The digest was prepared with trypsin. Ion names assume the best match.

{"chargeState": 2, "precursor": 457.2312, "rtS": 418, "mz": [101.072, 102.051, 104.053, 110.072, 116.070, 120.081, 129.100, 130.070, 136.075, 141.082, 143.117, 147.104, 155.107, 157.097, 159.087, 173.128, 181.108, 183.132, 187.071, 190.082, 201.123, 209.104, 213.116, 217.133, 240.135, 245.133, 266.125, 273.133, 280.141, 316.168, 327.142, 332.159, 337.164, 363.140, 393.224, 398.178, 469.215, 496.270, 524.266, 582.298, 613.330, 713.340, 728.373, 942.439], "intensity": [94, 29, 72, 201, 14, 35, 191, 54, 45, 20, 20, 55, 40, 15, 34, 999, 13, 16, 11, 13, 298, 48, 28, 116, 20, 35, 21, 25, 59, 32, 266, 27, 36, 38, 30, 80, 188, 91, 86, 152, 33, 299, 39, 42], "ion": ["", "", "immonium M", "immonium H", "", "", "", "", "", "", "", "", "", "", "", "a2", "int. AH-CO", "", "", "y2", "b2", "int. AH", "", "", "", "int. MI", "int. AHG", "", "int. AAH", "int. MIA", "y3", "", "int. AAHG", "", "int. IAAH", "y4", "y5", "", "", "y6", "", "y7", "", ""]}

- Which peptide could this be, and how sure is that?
  TVMIAAHGN, probability 99%

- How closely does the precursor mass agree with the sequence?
  theoretical_mz=457.2316; error=-1.0 ppm.

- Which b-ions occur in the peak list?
  b2.